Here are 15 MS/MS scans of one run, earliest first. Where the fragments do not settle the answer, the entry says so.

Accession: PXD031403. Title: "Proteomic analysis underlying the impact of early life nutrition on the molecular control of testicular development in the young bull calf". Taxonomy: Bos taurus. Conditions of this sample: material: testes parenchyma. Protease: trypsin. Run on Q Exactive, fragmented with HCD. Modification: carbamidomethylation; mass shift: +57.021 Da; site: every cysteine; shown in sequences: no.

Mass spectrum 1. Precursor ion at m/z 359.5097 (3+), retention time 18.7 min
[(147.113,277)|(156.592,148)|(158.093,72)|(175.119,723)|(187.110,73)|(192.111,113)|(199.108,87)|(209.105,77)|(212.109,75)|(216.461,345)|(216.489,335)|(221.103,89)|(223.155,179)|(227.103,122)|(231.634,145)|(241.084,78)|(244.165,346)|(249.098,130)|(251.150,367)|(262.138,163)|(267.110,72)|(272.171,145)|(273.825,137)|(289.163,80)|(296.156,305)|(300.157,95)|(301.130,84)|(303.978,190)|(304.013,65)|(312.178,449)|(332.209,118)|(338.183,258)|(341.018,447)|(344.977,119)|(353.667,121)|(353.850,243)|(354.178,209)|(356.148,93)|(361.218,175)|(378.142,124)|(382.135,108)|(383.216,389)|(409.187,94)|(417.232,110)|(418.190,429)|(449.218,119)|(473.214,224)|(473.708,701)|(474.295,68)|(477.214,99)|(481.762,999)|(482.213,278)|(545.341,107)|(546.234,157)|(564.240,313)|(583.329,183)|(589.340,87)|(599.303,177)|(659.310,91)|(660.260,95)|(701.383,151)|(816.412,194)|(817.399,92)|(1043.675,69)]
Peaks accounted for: 158.093 -> y1-NH3, 175.119 -> y1, 231.634 -> y3²⁺, 296.156 -> y4²⁺, 353.667 -> y5²⁺, 409.187 -> y6-H2O²⁺, 418.190 -> y6²⁺, 473.214 -> y7-H2O²⁺, 473.708 -> y7-NH3²⁺, 482.213 -> y7²⁺
Best candidate: LQEDEMRR
Assignment confidence: fairly confident, 90%
Next best: none close

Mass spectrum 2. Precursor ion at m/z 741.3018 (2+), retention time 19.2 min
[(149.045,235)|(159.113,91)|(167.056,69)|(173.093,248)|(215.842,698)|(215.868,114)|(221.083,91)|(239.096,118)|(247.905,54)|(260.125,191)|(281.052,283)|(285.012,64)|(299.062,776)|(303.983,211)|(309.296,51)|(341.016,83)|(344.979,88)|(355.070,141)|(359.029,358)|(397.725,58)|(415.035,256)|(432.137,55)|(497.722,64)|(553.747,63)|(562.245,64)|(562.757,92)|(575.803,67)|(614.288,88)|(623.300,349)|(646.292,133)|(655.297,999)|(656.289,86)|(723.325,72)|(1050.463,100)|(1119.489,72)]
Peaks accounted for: no assignments
Best candidate: no confident match

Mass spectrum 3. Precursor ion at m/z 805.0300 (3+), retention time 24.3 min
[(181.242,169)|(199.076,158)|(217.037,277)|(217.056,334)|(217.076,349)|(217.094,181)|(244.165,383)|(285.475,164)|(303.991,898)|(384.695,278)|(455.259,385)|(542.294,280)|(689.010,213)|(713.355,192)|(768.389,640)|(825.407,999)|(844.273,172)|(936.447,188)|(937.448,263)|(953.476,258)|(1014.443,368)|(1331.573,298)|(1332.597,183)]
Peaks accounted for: 244.165 -> y2, 384.695 -> y7²⁺, 455.259 -> y4, 542.294 -> y5, 713.355 -> b6, 768.389 -> y7, 825.407 -> y8, 936.447 -> y9-NH3, 953.476 -> y9, 1014.443 -> b9, 1331.573 -> b12
Best candidate: ALERDQGDETSEEQGPESPNPK
Assignment confidence: fairly confident, 90%
Next best: none close

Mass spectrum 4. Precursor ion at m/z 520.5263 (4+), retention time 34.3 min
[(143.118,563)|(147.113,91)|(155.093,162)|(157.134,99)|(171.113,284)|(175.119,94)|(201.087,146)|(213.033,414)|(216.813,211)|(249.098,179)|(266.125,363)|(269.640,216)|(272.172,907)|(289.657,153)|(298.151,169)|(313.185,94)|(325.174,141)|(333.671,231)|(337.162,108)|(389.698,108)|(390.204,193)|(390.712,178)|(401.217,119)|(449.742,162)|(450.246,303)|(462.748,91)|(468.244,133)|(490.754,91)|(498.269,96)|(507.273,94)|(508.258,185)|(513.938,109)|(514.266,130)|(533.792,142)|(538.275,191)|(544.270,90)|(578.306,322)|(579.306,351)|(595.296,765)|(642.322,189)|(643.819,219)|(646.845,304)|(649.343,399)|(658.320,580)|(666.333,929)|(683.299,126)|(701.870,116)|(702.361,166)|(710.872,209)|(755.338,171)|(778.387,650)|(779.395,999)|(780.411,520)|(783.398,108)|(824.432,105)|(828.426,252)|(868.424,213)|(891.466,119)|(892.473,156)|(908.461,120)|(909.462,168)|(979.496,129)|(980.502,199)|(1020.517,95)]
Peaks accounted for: 147.113 -> y1, 449.742 -> b9²⁺, 498.269 -> b10²⁺, 507.273 -> y10²⁺, 533.792 -> b11²⁺, 701.870 -> b15-H2O²⁺, 702.361 -> b15-NH3²⁺, 710.872 -> b15²⁺, 824.432 -> y18-H2O²⁺, 828.426 -> y8-NH3
Best candidate: KREEAAAAAPAPAADDQGVLK
Assignment confidence: fairly confident, 90%
Next best: none close
Further peaks fit a co-eluting peptide: HQALQAEIAGHEPR/3 at m/z 519.60, with 175.119 -> y1, 266.125 -> b2, 272.172 -> y2, 337.162 -> b3, 401.217 -> y3, 450.246 -> b4, 538.275 -> y4, 578.306 -> b5, 595.296 -> y5, 649.343 -> b6, 666.333 -> y6, 778.387 -> b7, 908.461 -> y8, 979.496 -> y9

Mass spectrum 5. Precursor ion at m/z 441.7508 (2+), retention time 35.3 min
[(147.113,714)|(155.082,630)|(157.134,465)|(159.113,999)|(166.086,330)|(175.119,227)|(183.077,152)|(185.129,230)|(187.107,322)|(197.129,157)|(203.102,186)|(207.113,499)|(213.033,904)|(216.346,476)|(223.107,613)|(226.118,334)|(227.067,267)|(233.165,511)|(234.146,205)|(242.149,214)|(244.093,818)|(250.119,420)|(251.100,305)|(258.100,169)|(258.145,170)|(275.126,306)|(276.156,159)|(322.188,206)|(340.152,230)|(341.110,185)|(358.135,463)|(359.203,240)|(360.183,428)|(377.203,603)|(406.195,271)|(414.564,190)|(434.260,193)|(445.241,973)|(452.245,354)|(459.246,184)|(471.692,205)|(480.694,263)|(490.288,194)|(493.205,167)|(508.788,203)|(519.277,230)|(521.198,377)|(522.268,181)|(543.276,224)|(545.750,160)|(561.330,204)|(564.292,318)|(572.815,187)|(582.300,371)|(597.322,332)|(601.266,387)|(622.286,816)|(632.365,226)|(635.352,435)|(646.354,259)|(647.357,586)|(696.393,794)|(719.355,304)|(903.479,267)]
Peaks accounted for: 147.113 -> y1, 159.113 -> a2, 187.107 -> b2, 434.260 -> y4, 597.322 -> y5, 696.393 -> y6
Best candidate: SVVYSSLK
Assignment confidence: fairly confident, 90%
Next best: none close

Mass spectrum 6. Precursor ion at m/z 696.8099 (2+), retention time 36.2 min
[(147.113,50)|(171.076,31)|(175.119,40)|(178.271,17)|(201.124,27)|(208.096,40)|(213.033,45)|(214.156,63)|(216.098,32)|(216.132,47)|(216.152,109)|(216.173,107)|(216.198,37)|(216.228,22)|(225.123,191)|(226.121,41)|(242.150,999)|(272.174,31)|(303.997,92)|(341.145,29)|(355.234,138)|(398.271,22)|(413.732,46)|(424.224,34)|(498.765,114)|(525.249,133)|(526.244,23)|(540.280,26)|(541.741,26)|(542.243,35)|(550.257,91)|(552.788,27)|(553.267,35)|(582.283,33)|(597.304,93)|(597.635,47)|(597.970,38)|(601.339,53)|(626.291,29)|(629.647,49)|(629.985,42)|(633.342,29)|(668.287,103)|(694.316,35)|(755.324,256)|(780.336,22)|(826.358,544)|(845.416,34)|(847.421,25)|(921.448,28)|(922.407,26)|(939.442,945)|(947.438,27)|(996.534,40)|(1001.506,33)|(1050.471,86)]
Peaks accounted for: no assignments
Best candidate: none found

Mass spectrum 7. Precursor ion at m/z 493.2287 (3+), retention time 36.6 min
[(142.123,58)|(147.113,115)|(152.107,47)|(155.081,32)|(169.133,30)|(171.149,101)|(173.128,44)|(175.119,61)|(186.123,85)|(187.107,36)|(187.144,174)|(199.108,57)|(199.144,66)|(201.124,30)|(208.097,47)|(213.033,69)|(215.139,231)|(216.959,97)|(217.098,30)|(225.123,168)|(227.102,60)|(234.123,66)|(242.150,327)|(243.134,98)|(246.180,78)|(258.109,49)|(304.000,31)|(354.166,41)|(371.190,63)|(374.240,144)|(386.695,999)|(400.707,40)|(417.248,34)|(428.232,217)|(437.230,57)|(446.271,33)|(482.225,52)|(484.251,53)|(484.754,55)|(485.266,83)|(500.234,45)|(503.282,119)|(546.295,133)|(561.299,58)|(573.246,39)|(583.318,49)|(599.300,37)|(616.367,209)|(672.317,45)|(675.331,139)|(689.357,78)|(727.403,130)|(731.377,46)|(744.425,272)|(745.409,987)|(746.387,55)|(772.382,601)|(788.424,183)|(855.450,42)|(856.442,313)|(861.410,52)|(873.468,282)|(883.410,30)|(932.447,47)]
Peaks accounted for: 147.113 -> y1, 186.123 -> a2, 201.124 -> y2-NH3, 484.251 -> y4, 583.318 -> y5, 746.387 -> y6, 861.410 -> y7, 932.447 -> y8
Best candidate: NVM(ox)NAADYVEHAK
Assignment confidence: fairly confident, 90%
Next best: none close

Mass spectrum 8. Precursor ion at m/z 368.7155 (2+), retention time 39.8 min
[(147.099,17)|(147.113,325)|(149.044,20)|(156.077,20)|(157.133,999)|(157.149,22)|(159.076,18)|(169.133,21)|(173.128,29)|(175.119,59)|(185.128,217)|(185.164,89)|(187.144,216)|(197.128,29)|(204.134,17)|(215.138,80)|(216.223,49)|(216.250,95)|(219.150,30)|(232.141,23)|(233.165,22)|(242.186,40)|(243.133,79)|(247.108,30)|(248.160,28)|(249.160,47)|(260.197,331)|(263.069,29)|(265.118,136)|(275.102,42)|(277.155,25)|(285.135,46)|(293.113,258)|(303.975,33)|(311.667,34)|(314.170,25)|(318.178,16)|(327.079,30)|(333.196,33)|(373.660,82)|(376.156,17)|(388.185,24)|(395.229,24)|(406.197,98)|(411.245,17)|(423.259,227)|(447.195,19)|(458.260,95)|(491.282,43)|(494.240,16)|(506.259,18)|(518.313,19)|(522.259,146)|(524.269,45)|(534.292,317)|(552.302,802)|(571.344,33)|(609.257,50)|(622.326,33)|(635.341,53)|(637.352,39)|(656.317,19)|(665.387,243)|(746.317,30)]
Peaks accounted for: no assignments
Best candidate: unknown

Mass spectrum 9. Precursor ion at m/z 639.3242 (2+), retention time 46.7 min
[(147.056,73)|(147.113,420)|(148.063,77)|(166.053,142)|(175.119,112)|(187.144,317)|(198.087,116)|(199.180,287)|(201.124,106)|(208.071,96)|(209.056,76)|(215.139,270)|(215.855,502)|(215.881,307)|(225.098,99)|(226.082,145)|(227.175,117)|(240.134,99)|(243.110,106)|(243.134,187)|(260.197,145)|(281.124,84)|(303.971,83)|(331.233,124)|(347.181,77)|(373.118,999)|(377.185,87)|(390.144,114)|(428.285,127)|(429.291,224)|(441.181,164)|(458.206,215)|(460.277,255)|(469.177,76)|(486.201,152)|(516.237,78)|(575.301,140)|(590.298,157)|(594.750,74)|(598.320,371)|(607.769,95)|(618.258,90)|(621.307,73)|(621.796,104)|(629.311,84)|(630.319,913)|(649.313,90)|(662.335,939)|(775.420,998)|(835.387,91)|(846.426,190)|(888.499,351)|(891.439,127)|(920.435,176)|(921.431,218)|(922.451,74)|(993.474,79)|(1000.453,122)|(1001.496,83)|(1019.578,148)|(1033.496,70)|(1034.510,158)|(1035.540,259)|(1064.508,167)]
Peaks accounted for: 147.113 -> y1, 199.180 -> int(IL-CO), 201.124 -> int(LS), 225.098 -> b2-H2O, 226.082 -> b2-NH3, 227.175 -> int(IL), 243.110 -> b2, 260.197 -> y2, 331.233 -> y3, 373.118 -> b3-NH3, 390.144 -> b3, 460.277 -> y4, 486.201 -> b4-NH3, 575.301 -> y5, 630.319 -> precursor-H2O²⁺, 662.335 -> y6, 775.420 -> y7, 888.499 -> y8, 1035.540 -> y9
Best candidate: QNM(ox)ILSDEAIK
Assignment confidence: confident, 99%
Next best: none close

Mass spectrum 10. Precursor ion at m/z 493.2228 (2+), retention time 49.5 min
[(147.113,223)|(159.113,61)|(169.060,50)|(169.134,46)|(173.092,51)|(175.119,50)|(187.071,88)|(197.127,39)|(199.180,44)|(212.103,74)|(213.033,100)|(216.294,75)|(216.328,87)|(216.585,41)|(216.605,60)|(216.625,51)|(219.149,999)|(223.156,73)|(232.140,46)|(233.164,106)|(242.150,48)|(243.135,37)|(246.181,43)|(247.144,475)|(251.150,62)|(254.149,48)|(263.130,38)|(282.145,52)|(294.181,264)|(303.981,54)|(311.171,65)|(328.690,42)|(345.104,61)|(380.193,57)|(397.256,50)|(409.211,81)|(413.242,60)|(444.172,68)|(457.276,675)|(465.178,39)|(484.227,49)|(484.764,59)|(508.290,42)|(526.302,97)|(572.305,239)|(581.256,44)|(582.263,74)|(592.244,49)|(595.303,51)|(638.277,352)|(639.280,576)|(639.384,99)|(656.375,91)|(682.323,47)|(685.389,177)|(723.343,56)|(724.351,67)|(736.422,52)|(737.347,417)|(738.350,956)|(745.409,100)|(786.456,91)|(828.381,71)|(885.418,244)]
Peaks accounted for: 175.119 -> y1, 409.211 -> y3, 595.303 -> y4, 682.323 -> y5
Best candidate: SSESWFSR
Assignment confidence: fairly confident, 90%
Next best: none close
Further peaks fit a co-eluting peptide: EGLLDPNVK/2 at m/z 492.77, with 147.113 -> y1, 187.071 -> b2, 246.181 -> y2, 413.242 -> b4, 457.276 -> y4, 572.305 -> y5, 685.389 -> y6

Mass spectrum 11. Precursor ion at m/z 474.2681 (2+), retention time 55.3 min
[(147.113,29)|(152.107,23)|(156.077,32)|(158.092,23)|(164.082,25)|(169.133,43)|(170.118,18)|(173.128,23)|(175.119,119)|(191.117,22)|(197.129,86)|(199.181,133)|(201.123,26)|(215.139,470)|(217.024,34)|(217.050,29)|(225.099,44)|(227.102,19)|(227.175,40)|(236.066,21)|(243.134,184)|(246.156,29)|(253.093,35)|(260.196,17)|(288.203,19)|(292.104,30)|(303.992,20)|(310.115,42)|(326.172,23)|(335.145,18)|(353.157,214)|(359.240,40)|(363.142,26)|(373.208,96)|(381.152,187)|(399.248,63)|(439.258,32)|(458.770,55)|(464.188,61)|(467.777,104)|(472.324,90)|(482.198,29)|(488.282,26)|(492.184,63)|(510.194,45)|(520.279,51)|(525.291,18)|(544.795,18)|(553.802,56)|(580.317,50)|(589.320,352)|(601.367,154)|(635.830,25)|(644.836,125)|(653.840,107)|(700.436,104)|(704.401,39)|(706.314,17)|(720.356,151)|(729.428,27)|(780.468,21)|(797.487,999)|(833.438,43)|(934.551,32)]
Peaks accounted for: 158.092 -> y1-NH3, 175.119 -> y1, 191.117 -> a2, 488.282 -> y4, 601.367 -> y5, 729.428 -> y6
Best candidate: FAQLALER
Assignment confidence: leaning, 65%
Next best: LLAEFPEK as its M+1 isotope, doubtful, 15%
Another sequence also explains some of the peaks.

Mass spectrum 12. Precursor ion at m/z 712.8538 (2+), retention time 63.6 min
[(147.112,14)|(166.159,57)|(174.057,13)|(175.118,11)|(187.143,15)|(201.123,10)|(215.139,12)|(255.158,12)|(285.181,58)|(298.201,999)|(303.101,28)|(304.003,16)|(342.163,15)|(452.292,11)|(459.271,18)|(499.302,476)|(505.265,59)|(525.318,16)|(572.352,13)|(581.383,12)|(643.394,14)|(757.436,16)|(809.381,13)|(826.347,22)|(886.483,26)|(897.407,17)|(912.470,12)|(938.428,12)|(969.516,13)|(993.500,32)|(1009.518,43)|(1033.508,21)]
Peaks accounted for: 174.057 -> b1, 175.118 -> y1, 303.101 -> b2, 505.265 -> y9²⁺, 912.470 -> y8, 1009.518 -> y9
Best candidate: (ac)-MEIPPTHYPAAR
Assignment confidence: fairly confident, 90%
Next best: none close

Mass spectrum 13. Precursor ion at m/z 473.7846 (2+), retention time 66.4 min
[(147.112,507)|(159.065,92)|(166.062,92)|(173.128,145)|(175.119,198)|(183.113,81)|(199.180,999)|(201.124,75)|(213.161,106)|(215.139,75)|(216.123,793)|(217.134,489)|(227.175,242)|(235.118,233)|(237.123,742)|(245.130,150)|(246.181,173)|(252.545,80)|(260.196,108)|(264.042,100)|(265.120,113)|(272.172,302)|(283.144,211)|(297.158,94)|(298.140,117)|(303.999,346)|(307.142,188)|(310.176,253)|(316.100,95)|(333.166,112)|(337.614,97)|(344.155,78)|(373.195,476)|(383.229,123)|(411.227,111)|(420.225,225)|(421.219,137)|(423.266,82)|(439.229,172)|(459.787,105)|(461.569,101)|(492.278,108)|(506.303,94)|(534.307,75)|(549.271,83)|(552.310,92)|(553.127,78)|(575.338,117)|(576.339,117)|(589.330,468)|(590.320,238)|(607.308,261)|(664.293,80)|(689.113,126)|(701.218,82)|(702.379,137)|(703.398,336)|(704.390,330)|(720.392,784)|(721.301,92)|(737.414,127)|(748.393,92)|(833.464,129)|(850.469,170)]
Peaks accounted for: 147.112 -> y1, 199.180 -> a2, 227.175 -> b2, 246.181 -> y2, 607.308 -> y5, 702.379 -> y6-H2O, 720.392 -> y6
Best candidate: LILMETVK
Assignment confidence: leaning, 75%
Next best: none close
Further peaks fit a co-eluting peptide: SLHTLFGDELCK/3 at m/z 473.90, with 201.124 -> b2, 307.142 -> y2, 420.225 -> y3, 439.229 -> b4, 549.271 -> y4, 552.310 -> b5, 664.293 -> y5

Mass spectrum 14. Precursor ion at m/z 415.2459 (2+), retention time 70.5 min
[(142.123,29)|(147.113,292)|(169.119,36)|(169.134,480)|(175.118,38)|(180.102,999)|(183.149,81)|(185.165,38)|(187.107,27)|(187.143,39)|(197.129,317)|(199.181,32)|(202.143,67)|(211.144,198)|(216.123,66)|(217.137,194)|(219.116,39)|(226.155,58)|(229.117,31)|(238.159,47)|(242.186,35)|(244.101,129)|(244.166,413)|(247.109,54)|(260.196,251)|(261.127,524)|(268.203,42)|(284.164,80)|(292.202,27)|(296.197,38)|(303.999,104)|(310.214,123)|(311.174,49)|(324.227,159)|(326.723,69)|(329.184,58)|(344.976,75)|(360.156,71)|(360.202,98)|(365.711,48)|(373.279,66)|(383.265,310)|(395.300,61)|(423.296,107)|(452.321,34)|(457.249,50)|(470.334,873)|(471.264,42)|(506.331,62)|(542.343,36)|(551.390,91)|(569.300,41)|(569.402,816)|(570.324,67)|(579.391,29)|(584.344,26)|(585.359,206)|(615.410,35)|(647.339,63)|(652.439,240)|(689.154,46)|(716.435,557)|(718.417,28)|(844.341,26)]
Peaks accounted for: 147.113 -> y1, 242.186 -> y2-H2O, 260.196 -> y2, 310.214 -> int(VPL), 324.227 -> int(PLL), 360.156 -> b3, 373.279 -> y3, 423.296 -> int(VPLL), 452.321 -> y4-H2O, 470.334 -> y4, 569.402 -> y5
Best candidate: (ac)-MSVPLLK
Assignment confidence: fairly confident, 85%
Next best: none close

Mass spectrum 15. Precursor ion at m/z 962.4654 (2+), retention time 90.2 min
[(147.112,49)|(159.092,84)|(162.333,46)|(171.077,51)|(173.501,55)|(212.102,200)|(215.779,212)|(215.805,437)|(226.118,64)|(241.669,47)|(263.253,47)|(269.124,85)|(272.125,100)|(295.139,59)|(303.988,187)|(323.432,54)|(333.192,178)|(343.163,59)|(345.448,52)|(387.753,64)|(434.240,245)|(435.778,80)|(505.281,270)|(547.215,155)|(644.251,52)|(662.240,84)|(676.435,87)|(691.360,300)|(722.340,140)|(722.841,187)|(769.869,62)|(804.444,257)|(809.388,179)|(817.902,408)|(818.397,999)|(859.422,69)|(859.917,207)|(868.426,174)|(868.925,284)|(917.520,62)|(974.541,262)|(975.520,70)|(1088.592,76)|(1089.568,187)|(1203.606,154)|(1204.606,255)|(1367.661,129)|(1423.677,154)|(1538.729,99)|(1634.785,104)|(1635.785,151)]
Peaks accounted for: 147.112 -> y1, 159.092 -> imm(W), 171.077 -> b2-H2O, 212.102 -> int(PN), 269.124 -> int(PNG), 272.125 -> b3-H2O, 333.192 -> y2, 434.240 -> y3, 505.281 -> y4, 547.215 -> int(PNGYD), 691.360 -> y5, 804.444 -> y6, 809.388 -> y14-NH3²⁺, 817.902 -> y14²⁺, 859.422 -> y15-H2O²⁺, 859.917 -> y15-NH3²⁺, 868.426 -> y15²⁺, 868.925 -> y15²⁺+i, 917.520 -> y7, 974.541 -> y8, 1088.592 -> y9, 1203.606 -> y10, 1423.677 -> y12, 1634.785 -> y14, 1635.785 -> y14+i
Best candidate: TSTPNGYDNGIIWATWK
Assignment confidence: confident, 99%
Next best: none close